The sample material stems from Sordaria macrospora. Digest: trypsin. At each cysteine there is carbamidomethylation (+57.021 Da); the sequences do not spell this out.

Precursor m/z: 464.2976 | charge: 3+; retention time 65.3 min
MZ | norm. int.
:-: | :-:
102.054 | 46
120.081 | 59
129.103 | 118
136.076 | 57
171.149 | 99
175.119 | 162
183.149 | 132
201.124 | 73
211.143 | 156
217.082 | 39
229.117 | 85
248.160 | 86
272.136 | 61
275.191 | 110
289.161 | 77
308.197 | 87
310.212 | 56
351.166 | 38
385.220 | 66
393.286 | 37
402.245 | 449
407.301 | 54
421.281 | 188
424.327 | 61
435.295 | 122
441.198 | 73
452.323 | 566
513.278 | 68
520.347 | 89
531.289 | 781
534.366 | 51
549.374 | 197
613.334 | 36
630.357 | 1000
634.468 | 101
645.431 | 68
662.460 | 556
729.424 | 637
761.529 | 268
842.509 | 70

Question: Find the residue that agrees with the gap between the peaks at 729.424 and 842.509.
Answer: gap=113.085; residue=leucine or isoleucine (L/I); residue mass=113.084

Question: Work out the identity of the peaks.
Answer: 175.119 -> y1 +R, 289.161 -> y2 +N, 402.245 -> y3 +L, 531.289 -> y4 +E, 630.357 -> y5 +V, 729.424 -> y6 +V, 842.509 -> y7 +I, 452.323 -> b4, 549.374 -> b5 +P, 275.191 -> b5^2, 662.460 -> b6 +I, 761.529 -> b7 +V, 272.136 -> y2-NH3, 385.220 -> y3-NH3, 513.278 -> y4-H2O, 613.334 -> y5-NH3, 435.295 -> b4-NH3, 645.431 -> b6-NH3, 424.327 -> a4, 634.468 -> a6, 183.149 -> internal LP-CO, 201.124 -> internal VE-CO, 211.143 -> internal LP, 229.117 -> internal VE, 308.197 -> internal PLP, 310.212 -> internal PIV, 421.281 -> internal LPLP, 520.347 -> internal PLPIV, 102.054 -> immonium E

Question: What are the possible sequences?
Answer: KLPLPIVVELNR
How sure: 99%
Not ruled out: none close

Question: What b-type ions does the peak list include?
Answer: b4, b5, b6 and b7.

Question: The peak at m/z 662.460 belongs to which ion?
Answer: m/z 662.460: b6, the first 6 residues (KLPLPI), charge 1+.

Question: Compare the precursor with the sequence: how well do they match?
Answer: Calculation gives m/z 464.2975, hence an error of +0.1 ppm.